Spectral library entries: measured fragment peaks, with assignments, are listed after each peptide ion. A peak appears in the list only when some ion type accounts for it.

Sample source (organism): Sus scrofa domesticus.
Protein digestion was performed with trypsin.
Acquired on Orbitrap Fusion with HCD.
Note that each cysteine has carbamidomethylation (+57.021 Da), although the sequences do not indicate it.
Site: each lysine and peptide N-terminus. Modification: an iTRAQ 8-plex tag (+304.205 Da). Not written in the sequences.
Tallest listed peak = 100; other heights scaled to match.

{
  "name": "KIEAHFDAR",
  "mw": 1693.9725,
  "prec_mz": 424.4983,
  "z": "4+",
  "mzs": [158.093, 175.120, 181.109, 209.104, 229.130, 246.157, 257.141, 263.104, 285.135, 320.136, 323.160, 338.149, 344.158, 361.184, 369.256, 400.163, 490.321, 508.251, 525.839, 645.313, 716.349, 845.392],
  "intensities": [11, 25, 5, 9, 10, 100, 5, 5, 5, 3, 8, 2, 3, 12, 74, 4, 26, 19, 5, 6, 4, 2],
  "label": ["y1-NH3", "y1", "int(AH-CO)", "int(AH)", "y2-NH3", "y2", "int(HF-CO)", "int(FD)", "int(HF)", "int(EAH-H2O)", "y5²⁺", "int(EAH)", "y3-NH3", "y3", "b1²⁺", "int(HFD)", "b3²⁺", "y4", "b4²⁺", "y5", "y6", "y7"]
}
Estimated confidence: 99%

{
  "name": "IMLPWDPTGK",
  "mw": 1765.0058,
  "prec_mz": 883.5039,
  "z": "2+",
  "mzs": [183.150, 211.143, 256.144, 284.139, 390.297, 399.167, 418.292, 451.314, 508.336, 512.251, 521.339, 549.333, 609.384, 634.423, 662.417, 688.428, 706.436, 821.463, 1007.545, 1060.577, 1086.585, 1104.595, 1217.674, 1348.713],
  "intensities": [3, 2, 3, 3, 16, 17, 95, 16, 15, 2, 14, 90, 5, 15, 50, 6, 100, 9, 3, 13, 2, 27, 3, 3],
  "label": ["int(LP-CO)", "int(LP)", "int(PW-CO)", "int(PW)", "a1", "int(PWD)", "b1", "y1", "y2", "int(LPWD)", "a2", "b2", "y3", "a3", "b3", "y4-H2O", "y4", "y5", "y6", "b6", "y7-H2O", "y7", "y8", "y9"]
}
Estimated confidence: 99%

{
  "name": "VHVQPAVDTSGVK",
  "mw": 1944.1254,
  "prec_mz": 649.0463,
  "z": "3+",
  "mzs": [110.072, 141.103, 169.098, 228.134, 237.135, 268.166, 271.171, 297.156, 320.706, 365.194, 376.283, 383.193, 384.735, 404.276, 433.262, 451.314, 468.780, 513.340, 518.316, 541.336, 550.380, 575.829, 607.405, 612.411, 640.405, 694.436, 740.471, 768.463, 795.485, 892.501, 910.512, 936.554, 1009.581, 1035.627, 1177.669],
  "intensities": [28, 14, 35, 5, 6, 10, 95, 5, 31, 7, 10, 23, 100, 98, 20, 69, 33, 20, 5, 80, 12, 8, 28, 12, 44, 25, 6, 54, 21, 4, 21, 6, 10, 6, 10],
  "label": ["imm. H", "int(PA-CO)", "int(PA)", "int(VQ)", "int(HV)", "int(PAV)", "b2²⁺", "int(QPA)", "b3²⁺", "int(HVQ)", "a1", "int(PAVD)", "b4²⁺", "b1", "b5²⁺", "y1", "b6²⁺", "a2", "b7²⁺", "b2", "y2", "b8²⁺", "y3", "a3", "b3", "y4", "a4", "b4", "y5", "y6-H2O", "y6", "b6", "y7", "b7", "y9"]
}
Estimated confidence: 99%

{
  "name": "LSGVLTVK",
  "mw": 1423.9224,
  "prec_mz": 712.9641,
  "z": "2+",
  "mzs": [157.097, 270.181, 390.297, 418.292, 451.313, 477.328, 487.314, 505.325, 544.335, 550.380, 562.346, 633.420, 651.430, 661.415, 746.507, 764.515, 774.498, 857.538, 875.546, 920.605, 956.605, 974.617, 1007.636],
  "intensities": [15, 7, 20, 100, 96, 7, 15, 23, 11, 25, 40, 28, 31, 65, 6, 20, 38, 35, 22, 13, 18, 13, 31],
  "label": ["int(GV)", "int(GVL)", "a1", "b1", "y1", "a2", "b2-H2O", "b2", "b3-H2O", "y2", "b3", "y3-H2O", "y3", "b4", "y4-H2O", "y4", "b5", "b6-H2O", "b6", "y6", "b7-H2O", "b7", "y7"]
}
Estimated confidence: 99%